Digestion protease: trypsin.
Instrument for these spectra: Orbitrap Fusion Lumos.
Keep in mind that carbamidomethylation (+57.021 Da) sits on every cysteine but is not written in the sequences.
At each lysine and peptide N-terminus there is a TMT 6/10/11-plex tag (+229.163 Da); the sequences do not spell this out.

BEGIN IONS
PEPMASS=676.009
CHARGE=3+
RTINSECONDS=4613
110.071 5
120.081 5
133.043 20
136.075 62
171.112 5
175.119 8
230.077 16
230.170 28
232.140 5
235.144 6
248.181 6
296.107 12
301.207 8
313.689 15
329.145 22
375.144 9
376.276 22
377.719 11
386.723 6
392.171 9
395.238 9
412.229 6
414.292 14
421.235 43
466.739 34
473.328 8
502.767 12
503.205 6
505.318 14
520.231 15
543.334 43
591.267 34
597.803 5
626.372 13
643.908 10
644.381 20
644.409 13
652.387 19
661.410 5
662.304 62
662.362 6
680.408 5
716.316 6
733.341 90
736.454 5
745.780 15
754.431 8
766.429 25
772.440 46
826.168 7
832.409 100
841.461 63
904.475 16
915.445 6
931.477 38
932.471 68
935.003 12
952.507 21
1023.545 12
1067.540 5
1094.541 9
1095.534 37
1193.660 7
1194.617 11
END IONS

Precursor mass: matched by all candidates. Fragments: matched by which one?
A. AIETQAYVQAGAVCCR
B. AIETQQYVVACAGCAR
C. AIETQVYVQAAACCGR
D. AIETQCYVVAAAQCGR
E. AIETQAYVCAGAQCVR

Option D, AIETQCYVVAAAQCGR.

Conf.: almost certain
Assigned peaks: 133.043 [immonium C(cam)] | 136.075 [immonium Y] | 171.112 [internal VA] | 175.119 [y_1] | 230.170 [cleaved tag] | 232.140 [y_2] | 301.207 [b_1] | 375.144 [y_3-17] | 392.171 [y_3] | 414.292 [b_2] | 503.205 [y_4-17] | 520.231 [y_4] | 543.334 [b_3] | 591.267 [y_5] | 626.372 [b_4-18] | 644.381 [b_4] | 662.304 [y_6] | 716.316 [y_7-17] | 733.341 [y_7] | 754.431 [b_5-18] | 772.440 [b_5] | 832.409 [y_8] | 904.475 [a_6] | 915.445 [b_6-17] | 931.477 [y_9] | 932.471 [b_6] | 1067.540 [a_7] | 1094.541 [y_10] | 1095.534 [b_7]